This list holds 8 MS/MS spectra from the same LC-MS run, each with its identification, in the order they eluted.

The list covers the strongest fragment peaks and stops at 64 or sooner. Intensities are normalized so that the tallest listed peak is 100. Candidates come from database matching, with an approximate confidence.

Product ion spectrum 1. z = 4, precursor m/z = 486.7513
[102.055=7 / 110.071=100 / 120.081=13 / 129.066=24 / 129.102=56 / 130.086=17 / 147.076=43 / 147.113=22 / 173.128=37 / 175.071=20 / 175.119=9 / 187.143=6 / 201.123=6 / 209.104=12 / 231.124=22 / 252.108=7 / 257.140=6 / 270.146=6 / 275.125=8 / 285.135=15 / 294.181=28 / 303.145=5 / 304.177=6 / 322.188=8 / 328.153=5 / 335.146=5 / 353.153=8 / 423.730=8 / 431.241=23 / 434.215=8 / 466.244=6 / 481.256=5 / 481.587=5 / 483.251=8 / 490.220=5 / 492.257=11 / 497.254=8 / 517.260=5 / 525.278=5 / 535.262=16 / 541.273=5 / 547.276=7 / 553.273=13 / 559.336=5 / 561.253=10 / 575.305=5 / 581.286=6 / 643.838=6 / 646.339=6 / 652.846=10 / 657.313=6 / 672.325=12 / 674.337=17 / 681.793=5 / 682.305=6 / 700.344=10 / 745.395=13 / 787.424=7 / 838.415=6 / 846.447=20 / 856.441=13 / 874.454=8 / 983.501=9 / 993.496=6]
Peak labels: y1 +K (147.113), y2 +F (294.181), y3 +H (431.241), y4 +K (559.336), y6 +GE (745.395), y7 +T (846.447), y7^2 (423.730), y8 +H (983.501), y8^2 (492.257), y11^2 +HAI (652.846), b2 +SS (175.071), y1-H2O (129.102), y1-NH3 (130.086), y8-H2O^2 (483.251), y10-H2O^2 (575.305), y11-H2O^2 (643.838), b3-H2O (270.146), a2 (147.076), internal SL-CO (173.128), internal SL (201.123), internal HA (209.104), internal NH (252.108), internal HF-CO (257.140), internal HH (275.125), internal HF (285.135), internal HAI (322.188), internal LTNH (466.244), Imm-E (102.055), Imm-H (110.071), Imm-F (120.081)
Sequences that fit:
- SSLTNHHAIHTGEKHFK - 99%

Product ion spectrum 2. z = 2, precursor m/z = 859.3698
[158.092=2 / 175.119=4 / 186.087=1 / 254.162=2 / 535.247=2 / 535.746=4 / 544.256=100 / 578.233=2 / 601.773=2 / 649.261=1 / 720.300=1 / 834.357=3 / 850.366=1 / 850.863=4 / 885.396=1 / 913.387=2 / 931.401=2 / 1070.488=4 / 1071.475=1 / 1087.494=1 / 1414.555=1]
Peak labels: y1 +R (175.119), y5 (578.233), y6 +A (649.261), y7 +A (720.300), y8 +N (834.357), y10 +PR (1087.494), y10^2 (544.256), y11^2 +D (601.773), b2 +NA (186.087), b11^2 (535.247), b15 (1414.555), y10-NH3 (1070.488), y10-NH3^2 (535.746), a2 (158.092), prec-H2O^2 (850.366), prec-NH3^2 (850.863), internal PR (254.162)
Sequences that fit:
- NATGGDDPRNAAGGC(cam)ER - 99%

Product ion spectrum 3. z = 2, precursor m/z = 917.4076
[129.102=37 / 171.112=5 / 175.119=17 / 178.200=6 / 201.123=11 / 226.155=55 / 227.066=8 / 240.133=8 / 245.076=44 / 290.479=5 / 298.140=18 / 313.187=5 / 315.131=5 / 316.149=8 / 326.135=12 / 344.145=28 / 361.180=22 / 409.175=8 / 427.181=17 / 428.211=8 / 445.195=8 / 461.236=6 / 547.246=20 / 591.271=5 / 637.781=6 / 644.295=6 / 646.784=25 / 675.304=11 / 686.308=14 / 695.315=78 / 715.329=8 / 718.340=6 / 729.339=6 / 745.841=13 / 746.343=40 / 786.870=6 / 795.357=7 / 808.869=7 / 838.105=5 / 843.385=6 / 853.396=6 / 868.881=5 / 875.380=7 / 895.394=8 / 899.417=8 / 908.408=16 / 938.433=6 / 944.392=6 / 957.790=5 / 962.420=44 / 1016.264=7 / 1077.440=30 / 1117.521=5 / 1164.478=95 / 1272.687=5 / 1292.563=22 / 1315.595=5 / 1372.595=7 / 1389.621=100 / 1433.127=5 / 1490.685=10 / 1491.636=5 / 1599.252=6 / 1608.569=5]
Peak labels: y1 +R (175.119), y3 +GE (361.180), y5 +GE (547.246), y6 +Q (675.304), y7 +A (746.343), y8 +E (875.380), y9 +S (962.420), y10 +D (1077.440), y11 +S (1164.478), y12 +K (1292.563), y12^2 (646.784), y13 +P (1389.621), y13^2 (695.315), y14 +T (1490.685), y14^2 (745.841), b2 +ED (245.076), b3 +V (344.145), b4 +T (445.195), b12^2 (644.295), y9-H2O (944.392), y12-H2O^2 (637.781), y13-NH3 (1372.595), y13-H2O^2 (686.308), y15-NH3^2 (786.870), b2-H2O (227.066), b3-H2O (326.135), b4-H2O (427.181), a3 (316.149), prec-H2O^2 (908.408), internal VT (201.123), internal PK (226.155), internal PKS (313.187), internal QGE (315.131), internal PKSD (428.211)
Sequences that fit:
- EDVTPKSDSEAQGEGER - 99%

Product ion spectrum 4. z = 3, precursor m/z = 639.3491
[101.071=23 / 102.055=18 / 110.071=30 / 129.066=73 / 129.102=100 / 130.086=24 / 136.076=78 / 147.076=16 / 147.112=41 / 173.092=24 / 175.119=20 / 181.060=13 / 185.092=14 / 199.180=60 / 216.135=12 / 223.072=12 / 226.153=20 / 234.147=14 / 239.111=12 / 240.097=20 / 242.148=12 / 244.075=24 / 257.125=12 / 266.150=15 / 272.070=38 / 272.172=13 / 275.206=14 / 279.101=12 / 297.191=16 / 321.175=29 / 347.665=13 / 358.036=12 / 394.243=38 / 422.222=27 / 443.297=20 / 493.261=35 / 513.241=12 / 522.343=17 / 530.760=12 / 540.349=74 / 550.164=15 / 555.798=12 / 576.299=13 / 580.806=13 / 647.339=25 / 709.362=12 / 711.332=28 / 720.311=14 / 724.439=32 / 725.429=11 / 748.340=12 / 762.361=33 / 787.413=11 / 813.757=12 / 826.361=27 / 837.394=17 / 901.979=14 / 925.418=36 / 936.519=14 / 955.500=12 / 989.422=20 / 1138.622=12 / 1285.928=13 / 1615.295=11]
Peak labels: y1 +K (147.112), y2 +K (275.206), y4 +PA (443.297), y5 +P (540.349), y7 +PS (724.439), y16^2 (901.979), y1-H2O (129.102), y1-NH3 (130.086), y9-NH3 (936.519), y11-NH3^2 (580.806), a2 (199.180), internal PPA (266.150), internal PAK (297.191), internal PPAK (394.243), internal QQQQ (513.241), Imm-Q (101.071), Imm-H (110.071)
Sequences that fit:
- ILQQQQHSQTPSPPAKK - 90%

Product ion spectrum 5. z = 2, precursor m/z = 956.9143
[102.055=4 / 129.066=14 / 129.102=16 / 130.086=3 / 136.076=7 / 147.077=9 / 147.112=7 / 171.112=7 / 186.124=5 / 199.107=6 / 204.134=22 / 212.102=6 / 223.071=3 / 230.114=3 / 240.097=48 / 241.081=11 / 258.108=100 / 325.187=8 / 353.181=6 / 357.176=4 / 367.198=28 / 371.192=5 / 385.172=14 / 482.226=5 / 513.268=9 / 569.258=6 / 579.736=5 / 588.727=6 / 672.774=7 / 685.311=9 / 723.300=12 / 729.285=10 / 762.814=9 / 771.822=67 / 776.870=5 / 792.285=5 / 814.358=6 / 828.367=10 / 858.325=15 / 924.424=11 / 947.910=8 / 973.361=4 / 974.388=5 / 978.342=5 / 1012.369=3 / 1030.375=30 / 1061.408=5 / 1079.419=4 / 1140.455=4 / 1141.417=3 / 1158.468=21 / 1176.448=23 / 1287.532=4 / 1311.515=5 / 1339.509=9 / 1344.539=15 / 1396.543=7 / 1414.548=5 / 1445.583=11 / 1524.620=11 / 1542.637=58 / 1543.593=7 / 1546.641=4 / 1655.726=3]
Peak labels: y1 +K (147.112), y2 +G (204.134), y3 +Y (367.198), y4 +D (482.226), y5 +S (569.258), y6 +C(cam) (729.285), y7 +E (858.325), y8 +D (973.361), y9 +G (1030.375), y10 +K (1158.468), y10^2 (579.736), y11 +E (1287.532), y12 +G (1344.539), y12^2 (672.774), y13 +T (1445.583), y13^2 (723.300), y14 +P (1542.637), y14^2 (771.822), y15 +I (1655.726), y15^2 (828.367), b2 +EQ (258.108), b3 +I (371.192), b14 (1546.641), y1-H2O (129.102), y1-NH3 (130.086), y2-H2O (186.124), y9-H2O (1012.369), y10-H2O (1140.455), y14-H2O (1524.620), y14-H2O^2 (762.814), b2-H2O (240.097), b2-NH3 (241.081), b3-H2O (353.181), a1 (102.055), a2 (230.114), prec-H2O^2 (947.910), internal PT-CO (171.112), internal PT (199.107), internal PTGE (385.172), internal PTGEK (513.268), Imm-Y (136.076)
Sequences that fit:
- EQIPTGEKGDEC(cam)SDYGK - 99%

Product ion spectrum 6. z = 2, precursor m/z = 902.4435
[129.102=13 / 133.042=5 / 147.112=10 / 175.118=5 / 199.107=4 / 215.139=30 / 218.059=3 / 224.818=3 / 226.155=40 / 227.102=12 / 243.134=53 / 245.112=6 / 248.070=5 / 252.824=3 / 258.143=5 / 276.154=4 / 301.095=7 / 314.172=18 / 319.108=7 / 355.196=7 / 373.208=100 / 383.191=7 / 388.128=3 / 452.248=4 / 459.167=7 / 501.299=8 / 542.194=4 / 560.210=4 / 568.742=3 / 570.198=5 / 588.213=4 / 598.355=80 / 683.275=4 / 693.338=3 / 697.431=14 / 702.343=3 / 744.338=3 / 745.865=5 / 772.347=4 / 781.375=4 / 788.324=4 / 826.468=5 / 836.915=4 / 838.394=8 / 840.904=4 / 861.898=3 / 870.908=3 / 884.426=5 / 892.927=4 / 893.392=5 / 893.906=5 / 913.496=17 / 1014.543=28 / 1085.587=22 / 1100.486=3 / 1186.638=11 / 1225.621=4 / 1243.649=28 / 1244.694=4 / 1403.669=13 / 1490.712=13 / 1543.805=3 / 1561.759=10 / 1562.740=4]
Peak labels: y1 +K (147.112), y2 +E (276.154), y3 +P (373.208), y4 +K (501.299), y5 +P (598.355), y6 +V (697.431), y7 +E (826.468), y8 +S (913.496), y9 +T (1014.543), y10 +A (1085.587), y11 +T (1186.638), y12 +G (1243.649), y13 +C(cam) (1403.669), y13^2 (702.343), y14 +S (1490.712), y14^2 (745.865), y15 +A (1561.759), y15^2 (781.375), b2 +LE (243.134), b3 +A (314.172), y1-H2O (129.102), y2-H2O (258.143), y3-H2O (355.196), y12-H2O (1225.621), y13-H2O^2 (693.338), b4-H2O (383.191), a2 (215.139), internal PE-CO (199.107), internal C(cam)G (218.059), internal PK (226.155), internal PE (227.102), internal SC(cam) (248.070), internal ASC(cam)-H2O (301.095), internal ASC(cam) (319.108), internal PKPE (452.248), Imm-C(cam) (133.042)
Sequences that fit:
- LEASC(cam)GTATSEVPKPEK - 99%

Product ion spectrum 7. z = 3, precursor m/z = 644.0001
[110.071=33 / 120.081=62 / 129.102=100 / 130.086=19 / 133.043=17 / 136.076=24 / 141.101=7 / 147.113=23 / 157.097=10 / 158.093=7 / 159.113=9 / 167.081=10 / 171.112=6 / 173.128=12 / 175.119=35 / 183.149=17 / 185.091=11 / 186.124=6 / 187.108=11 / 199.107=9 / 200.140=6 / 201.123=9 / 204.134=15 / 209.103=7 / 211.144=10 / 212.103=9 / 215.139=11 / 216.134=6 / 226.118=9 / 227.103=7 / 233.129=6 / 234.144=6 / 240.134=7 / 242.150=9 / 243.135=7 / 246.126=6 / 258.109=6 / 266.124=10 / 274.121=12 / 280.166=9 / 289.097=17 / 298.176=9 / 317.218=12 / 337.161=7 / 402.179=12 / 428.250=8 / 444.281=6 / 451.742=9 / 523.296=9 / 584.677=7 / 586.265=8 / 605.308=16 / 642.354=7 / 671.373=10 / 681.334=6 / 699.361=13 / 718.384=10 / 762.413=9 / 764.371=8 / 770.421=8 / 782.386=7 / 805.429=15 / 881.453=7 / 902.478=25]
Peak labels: y1 +K (147.113), y2 +G (204.134), y3 +L (317.218), y3^2 (159.113), y5 +C(cam)Q (605.308), y6 +L (718.384), y7 +S (805.429), y8 +P (902.478), y8^2 (451.742), b2 +VS (187.108), b5 +KAH (523.296), b8 +QET (881.453), y1-H2O (129.102), y1-NH3 (130.086), y2-H2O (186.124), y4-NH3 (428.250), y13-NH3^2 (764.371), b3-NH3 (298.176), internal AHQ (337.161), internal LC(cam)Q (402.179), internal PSLC(cam)Q (586.265), Imm-H (110.071), Imm-F (120.081), Imm-C(cam) (133.043)
Sequences that fit:
- VSKAHQETFPSLC(cam)QLGK - 99%

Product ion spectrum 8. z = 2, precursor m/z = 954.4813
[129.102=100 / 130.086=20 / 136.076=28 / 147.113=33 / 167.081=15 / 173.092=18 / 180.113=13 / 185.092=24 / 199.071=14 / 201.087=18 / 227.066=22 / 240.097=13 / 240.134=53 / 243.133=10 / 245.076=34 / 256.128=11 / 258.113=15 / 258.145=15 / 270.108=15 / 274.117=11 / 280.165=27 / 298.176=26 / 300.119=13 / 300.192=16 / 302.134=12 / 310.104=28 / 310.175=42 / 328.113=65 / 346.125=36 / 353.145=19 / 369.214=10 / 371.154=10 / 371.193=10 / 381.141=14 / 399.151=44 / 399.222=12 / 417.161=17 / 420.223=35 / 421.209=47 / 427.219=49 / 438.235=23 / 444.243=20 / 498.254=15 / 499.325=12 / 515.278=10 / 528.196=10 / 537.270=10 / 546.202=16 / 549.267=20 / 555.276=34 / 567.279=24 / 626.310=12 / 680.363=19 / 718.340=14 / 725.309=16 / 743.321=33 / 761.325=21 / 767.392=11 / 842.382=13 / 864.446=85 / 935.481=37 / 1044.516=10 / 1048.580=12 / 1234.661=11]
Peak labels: y1 +K (147.113), y2 +Y (310.175), y3 +Q (438.235), y4 +E (567.279), y5 +L (680.363), y6 +S (767.392), y7 +P (864.446), y8 +A (935.481), y9 +I (1048.580), y11 +SV (1234.661), b2 +ED (245.076), b3 +T (346.125), b4 +A (417.161), b5 +E (546.202), b7 +KS (761.325), b10 +VIA (1044.516), y1-H2O (129.102), y1-NH3 (130.086), y3-H2O (420.223), y3-NH3 (421.209), y4-H2O (549.267), b2-H2O (227.066), b3-H2O (328.113), b4-H2O (399.151), b5-H2O (528.196), b7-H2O (743.321), b8-H2O (842.382), internal PS-H2O (167.081), internal TA (173.092), internal PS (185.092), internal AE (201.087), internal EK-H2O (240.134), internal LE (243.133), internal APS (256.128), internal EK (258.145), internal PSL-H2O (280.165), internal PSL (298.176), internal SVI (300.192), internal TAE (302.134), internal IAPS (369.214), internal LEQ (371.193), internal PSLE (427.219), internal EKSV (444.243), internal PSLEQ (555.276), internal PSLEQY (718.340), Imm-Y (136.076)
Sequences that fit:
- EDTAEKSVIAPSLEQYK - 99%

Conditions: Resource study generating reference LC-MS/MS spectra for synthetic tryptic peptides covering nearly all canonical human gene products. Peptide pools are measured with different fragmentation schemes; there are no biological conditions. Recorded for this sample: run type: standard. The data were collected using HCD fragmentation. The sample consists of synthetic peptides.